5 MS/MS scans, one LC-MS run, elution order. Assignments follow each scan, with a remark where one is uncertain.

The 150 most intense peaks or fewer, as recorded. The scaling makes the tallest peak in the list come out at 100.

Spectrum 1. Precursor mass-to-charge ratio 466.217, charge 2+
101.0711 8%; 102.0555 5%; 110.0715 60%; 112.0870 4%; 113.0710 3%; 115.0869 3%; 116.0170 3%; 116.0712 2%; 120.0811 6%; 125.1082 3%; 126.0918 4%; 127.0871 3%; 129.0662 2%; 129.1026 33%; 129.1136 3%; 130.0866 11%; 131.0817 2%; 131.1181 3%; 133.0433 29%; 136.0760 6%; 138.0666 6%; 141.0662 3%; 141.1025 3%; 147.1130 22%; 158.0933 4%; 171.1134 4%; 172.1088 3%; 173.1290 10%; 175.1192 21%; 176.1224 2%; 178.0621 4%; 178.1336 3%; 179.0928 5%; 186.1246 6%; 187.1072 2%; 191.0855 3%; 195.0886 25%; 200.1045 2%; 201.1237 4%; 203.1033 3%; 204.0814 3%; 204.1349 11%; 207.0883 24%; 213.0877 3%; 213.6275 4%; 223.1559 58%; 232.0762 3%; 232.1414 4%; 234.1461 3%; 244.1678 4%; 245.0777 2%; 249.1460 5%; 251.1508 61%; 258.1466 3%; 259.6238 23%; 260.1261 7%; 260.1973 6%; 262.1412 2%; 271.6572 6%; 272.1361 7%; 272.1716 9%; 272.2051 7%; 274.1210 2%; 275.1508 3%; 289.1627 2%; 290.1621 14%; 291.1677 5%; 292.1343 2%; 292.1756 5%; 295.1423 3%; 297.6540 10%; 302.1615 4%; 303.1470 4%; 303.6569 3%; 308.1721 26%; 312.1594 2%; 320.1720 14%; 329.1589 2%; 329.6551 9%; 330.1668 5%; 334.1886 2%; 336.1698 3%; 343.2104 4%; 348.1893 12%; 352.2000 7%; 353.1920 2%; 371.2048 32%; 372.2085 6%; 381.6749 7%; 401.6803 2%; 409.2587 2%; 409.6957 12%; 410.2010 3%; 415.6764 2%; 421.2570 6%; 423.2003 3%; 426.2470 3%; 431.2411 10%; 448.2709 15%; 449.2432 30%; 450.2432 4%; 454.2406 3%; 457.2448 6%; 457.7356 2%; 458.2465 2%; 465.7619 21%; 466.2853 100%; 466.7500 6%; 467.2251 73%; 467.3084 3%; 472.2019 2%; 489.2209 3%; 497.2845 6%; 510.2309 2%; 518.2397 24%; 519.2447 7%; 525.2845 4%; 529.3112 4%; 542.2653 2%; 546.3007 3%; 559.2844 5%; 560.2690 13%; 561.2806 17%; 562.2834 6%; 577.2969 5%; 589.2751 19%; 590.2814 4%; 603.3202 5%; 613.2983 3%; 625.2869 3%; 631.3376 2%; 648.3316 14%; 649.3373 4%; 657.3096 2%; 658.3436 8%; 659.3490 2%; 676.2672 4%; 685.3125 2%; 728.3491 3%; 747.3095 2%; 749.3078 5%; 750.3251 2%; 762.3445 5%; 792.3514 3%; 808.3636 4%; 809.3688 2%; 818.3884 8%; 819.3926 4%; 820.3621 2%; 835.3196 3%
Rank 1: HGLM(+15.99)NMGR [long shot, 15%] or HGLMNM(+15.99)GR [long shot, 10%] or none of these [likely, 75%]
Same sequence; the site is what is uncertain.
Assignments for the leading candidate: y1 at 175.1192, y2 at 232.1414, b2 at 195.0886, b3 at 308.1721, y1-NH3 at 158.0933, b3-H2O at 290.1621, imm H at 110.0715, imm R-NH3 at 112.0870, imm R at 129.1136, y1 13C at 176.1224, b3-H2O 13C at 291.1677

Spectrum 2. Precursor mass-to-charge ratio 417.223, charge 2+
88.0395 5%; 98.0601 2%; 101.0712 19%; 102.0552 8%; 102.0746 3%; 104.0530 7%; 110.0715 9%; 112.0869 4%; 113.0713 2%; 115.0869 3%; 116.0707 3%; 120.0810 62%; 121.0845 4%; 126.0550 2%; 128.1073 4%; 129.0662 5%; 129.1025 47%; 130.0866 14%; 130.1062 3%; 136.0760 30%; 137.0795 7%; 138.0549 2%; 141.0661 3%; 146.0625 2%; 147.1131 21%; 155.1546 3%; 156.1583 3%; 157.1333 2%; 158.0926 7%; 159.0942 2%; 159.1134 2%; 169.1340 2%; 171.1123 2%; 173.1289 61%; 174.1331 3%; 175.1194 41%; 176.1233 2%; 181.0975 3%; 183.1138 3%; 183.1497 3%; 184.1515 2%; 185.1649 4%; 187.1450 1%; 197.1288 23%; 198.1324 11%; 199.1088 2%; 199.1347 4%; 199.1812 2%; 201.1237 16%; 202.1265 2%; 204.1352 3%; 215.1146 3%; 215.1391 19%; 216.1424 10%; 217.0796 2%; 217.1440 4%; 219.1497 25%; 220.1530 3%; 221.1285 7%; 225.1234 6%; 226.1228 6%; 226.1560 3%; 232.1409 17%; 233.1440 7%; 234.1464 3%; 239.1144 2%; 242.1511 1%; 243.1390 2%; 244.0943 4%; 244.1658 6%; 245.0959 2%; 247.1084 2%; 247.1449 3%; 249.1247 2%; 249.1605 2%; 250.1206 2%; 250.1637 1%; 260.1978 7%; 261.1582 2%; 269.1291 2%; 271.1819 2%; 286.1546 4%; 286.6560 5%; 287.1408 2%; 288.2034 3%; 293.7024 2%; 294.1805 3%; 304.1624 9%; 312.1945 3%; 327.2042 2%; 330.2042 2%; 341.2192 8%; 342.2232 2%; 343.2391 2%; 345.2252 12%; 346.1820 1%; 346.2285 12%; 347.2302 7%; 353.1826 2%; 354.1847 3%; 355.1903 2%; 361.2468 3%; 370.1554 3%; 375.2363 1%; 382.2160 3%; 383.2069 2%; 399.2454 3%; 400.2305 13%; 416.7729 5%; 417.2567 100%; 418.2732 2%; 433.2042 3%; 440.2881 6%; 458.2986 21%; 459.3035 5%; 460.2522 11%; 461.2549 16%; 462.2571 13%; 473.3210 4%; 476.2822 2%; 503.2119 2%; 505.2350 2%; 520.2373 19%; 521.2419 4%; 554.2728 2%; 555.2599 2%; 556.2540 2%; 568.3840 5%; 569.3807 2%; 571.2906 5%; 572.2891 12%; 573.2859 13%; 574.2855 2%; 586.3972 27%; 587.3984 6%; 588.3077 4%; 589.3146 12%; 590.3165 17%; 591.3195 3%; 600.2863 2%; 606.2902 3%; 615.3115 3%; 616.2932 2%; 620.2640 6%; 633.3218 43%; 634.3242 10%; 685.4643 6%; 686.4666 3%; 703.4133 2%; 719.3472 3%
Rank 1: SILSEER [very likely, 85%] or none of these [long shot, 15%]
Mods: none; Cleavages seen: 5 of 6; Protein: D-2-hydroxyglutarate dehydrogenase, mitochondrial (A0A8R1WH46)
Assignments: y1 at 175.1194, y2 at 304.1624, y3 at 433.2042, y4 at 520.2373, y5 at 633.3218, b2 at 201.1237, y1-NH3 at 158.0926, y2-H2O at 286.1546, y4-NH3 at 503.2119, y5-H2O at 615.3115, y5-NH3 at 616.2932, b2-H2O at 183.1138, a2 at 173.1289, imm E at 102.0552, imm R-NH3 at 112.0869, y1-NH3 13C at 159.0942, a2 13C at 174.1331, y1 13C at 176.1233, b2 13C at 202.1265, y4 13C at 521.2419, y5 13C at 634.3242
Apparently also in the isolation window: FVKPTLK [z=2] - y1 at 147.1131, b2 at 247.1449, y2 at 260.1978, y3 at 361.2468, y4 at 458.2986, y5 at 586.3972, y6 at 685.4643

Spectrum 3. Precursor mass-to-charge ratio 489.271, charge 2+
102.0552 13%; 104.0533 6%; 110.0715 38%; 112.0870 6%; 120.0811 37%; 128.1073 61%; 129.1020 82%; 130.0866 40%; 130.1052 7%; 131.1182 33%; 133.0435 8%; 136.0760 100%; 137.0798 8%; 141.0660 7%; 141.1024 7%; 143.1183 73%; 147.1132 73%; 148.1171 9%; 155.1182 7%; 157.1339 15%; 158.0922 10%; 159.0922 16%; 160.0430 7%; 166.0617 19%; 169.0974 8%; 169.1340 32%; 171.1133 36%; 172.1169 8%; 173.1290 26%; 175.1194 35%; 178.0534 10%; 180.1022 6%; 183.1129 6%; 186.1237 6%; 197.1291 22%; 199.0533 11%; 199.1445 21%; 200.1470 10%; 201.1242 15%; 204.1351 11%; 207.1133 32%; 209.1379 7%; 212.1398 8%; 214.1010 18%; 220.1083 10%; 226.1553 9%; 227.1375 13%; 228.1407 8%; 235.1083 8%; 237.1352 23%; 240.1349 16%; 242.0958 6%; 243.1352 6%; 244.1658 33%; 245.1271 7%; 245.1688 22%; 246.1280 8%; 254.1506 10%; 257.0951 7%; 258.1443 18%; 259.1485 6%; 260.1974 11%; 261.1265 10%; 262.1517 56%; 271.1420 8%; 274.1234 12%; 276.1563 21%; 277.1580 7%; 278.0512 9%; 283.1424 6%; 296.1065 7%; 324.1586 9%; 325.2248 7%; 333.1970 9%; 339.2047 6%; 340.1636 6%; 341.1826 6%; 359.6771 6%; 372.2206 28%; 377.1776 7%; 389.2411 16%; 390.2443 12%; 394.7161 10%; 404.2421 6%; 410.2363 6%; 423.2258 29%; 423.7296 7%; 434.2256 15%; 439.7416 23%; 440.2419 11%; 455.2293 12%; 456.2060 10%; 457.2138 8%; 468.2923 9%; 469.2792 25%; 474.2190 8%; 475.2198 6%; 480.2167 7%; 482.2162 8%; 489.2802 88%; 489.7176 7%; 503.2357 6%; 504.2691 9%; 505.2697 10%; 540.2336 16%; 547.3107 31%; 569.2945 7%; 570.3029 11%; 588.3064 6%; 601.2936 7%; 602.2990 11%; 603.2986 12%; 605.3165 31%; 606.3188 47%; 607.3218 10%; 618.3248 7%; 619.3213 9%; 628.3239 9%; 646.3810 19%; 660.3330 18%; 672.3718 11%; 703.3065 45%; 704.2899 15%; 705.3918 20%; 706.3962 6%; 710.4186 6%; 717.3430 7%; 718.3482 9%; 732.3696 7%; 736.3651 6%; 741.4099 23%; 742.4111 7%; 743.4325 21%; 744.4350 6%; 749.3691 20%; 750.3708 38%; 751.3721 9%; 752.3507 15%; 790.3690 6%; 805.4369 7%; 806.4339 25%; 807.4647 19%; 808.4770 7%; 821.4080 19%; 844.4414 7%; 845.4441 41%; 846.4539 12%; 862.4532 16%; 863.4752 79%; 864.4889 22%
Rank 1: none found

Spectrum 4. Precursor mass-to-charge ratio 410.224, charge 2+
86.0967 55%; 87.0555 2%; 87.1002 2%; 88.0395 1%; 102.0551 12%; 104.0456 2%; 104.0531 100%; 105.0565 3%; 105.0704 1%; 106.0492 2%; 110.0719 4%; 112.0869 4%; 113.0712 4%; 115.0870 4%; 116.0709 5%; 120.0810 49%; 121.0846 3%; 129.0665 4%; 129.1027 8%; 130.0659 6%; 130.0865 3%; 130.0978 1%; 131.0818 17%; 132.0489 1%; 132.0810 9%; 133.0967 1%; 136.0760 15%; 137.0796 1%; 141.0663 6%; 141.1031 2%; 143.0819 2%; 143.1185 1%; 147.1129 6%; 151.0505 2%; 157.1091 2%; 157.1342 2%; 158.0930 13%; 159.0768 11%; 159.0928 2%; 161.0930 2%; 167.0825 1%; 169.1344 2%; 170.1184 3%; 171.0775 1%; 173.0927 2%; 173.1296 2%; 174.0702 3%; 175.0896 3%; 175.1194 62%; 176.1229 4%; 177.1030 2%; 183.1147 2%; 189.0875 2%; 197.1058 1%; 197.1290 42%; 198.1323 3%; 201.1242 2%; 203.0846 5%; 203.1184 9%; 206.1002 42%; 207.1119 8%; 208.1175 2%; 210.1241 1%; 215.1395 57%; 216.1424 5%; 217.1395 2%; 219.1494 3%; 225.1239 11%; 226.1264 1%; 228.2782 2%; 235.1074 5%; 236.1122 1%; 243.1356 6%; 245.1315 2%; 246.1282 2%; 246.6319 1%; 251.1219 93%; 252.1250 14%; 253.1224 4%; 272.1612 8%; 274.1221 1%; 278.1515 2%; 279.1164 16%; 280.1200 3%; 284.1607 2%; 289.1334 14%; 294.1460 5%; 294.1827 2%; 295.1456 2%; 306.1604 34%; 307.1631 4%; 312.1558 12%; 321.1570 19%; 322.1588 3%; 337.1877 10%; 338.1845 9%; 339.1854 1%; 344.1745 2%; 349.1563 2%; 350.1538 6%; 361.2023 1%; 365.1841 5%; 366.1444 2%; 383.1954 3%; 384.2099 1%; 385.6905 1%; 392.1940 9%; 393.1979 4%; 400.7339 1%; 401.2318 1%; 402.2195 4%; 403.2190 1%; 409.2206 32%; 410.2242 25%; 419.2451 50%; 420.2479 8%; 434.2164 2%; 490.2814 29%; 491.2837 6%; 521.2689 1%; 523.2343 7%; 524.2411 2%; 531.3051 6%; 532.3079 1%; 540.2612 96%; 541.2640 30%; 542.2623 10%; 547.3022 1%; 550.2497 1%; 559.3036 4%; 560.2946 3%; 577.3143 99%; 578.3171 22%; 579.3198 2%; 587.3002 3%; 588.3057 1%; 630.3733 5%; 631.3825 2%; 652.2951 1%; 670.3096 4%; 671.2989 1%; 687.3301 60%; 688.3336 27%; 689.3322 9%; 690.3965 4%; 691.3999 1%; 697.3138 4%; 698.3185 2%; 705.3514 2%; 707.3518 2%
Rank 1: ELSALMR [near certain, 98%]
Mods: none; Cleavages seen: 6 of 6
Assignments: y1 at 175.1194, y2 at 306.1604, y3 at 419.2451, y4 at 490.2814, y5 at 577.3143, y6 at 690.3965, b2 at 243.1356, y1-H2O at 157.1091, y1-NH3 at 158.0930, y2-NH3 at 289.1334, y3-H2O at 401.2318, y3-NH3 at 402.2195, y5-H2O at 559.3036, y6-NH3²⁺ at 337.1877, b2-H2O at 225.1239, b3-H2O at 312.1558, b4-H2O at 383.1954, a1 at 102.0551, a2 at 215.1395, p²⁺ at 410.2242, int(SA-CO) at 131.0818, int(SA-H2O) at 141.0663, int(SA) at 159.0768, int(LS-CO) at 173.1296, int(LS-H2O) at 183.1147, int(LS) at 201.1242, int(LM-CO) at 217.1395, int(LM) at 245.1315, int(LSA) at 272.1612, imm L/I at 86.0967, imm M at 104.0531, imm R-NH3 at 112.0869, imm L/I 13C at 87.1002, imm M 13C at 105.0565, y1 13C at 176.1229, a2 13C at 216.1424, b2-H2O 13C at 226.1264, y2 13C at 307.1631, y3-NH3 13C at 403.2190, y3 13C at 420.2479, y4 13C at 491.2837, y5 13C at 578.3171, y5 13C2 at 579.3198, y6 13C at 691.3999

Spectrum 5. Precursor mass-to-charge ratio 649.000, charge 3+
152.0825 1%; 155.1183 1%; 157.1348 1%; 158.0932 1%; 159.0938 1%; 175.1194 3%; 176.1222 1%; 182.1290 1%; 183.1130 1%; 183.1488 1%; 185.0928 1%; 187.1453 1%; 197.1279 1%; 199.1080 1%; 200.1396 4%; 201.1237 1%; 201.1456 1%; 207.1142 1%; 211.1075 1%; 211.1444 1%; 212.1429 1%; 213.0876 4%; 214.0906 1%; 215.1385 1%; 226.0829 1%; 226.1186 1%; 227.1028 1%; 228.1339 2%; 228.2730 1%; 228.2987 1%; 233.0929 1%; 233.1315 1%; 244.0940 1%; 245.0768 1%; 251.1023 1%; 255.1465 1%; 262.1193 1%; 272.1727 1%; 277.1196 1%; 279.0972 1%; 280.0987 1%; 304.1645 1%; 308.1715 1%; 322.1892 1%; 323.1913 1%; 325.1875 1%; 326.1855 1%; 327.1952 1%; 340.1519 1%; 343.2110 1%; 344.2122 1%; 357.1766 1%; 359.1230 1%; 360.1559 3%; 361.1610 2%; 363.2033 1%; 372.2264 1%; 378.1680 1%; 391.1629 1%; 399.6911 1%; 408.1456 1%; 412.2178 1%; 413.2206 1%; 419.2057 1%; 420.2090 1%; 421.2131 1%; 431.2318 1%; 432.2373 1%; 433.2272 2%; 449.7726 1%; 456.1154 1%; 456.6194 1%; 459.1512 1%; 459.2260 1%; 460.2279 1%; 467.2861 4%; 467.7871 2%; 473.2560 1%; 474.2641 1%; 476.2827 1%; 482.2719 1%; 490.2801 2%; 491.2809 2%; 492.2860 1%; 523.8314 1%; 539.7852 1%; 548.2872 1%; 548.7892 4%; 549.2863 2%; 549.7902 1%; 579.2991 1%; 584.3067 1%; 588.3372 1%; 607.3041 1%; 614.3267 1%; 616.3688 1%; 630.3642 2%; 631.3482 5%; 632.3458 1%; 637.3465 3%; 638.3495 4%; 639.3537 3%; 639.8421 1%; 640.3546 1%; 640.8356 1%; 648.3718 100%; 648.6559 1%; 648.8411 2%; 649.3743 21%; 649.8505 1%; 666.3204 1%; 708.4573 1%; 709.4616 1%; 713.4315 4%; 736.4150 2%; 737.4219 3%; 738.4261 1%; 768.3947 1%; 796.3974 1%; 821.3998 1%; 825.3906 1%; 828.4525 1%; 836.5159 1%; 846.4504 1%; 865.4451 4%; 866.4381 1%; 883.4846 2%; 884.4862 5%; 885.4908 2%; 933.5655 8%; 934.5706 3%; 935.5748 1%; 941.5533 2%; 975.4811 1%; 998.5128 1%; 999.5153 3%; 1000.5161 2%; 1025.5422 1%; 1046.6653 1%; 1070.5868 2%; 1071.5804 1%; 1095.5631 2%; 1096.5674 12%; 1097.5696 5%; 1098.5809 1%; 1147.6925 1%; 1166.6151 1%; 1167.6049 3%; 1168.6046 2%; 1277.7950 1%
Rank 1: YDENFETIPQGHLLLR [very likely, 95%]
Mods: none; Cleavages seen: 9 of 15
Assignments: y1 at 175.1194, y3²⁺ at 201.1456, y6 at 708.4573, y7 at 836.5159, y8 at 933.5655, y8²⁺ at 467.2861, y9 at 1046.6653, y9²⁺ at 523.8314, y10 at 1147.6925, b2 at 279.0972, b3 at 408.1456, y1-NH3 at 158.0932, y11-NH3²⁺ at 630.3642, a2 at 251.1023, y1 13C at 176.1222, b2 13C at 280.0987, y8²⁺ 13C at 467.7871, y6 13C at 709.4616, y8 13C at 934.5706, y8 13C2 at 935.5748
Apparently also in the isolation window: KAPDFVFFAPR [z=2] - b2 at 200.1396, y2 at 272.1727, y3 at 343.2110, b4 at 412.2178, y4 at 490.2801, y5 at 637.3465, y6 at 736.4150, y7 at 883.4846, y8 at 998.5128, y9 at 1095.5631

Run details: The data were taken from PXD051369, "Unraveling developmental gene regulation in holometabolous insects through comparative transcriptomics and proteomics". The specimen is from Bombyx mori. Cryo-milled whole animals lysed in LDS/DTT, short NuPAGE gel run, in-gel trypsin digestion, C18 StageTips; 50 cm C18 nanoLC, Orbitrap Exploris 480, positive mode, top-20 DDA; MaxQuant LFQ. Protease for the digest: trypsin. The peptide ions were fragmented by HCD; the mass spectrometer was Orbitrap Exploris 480.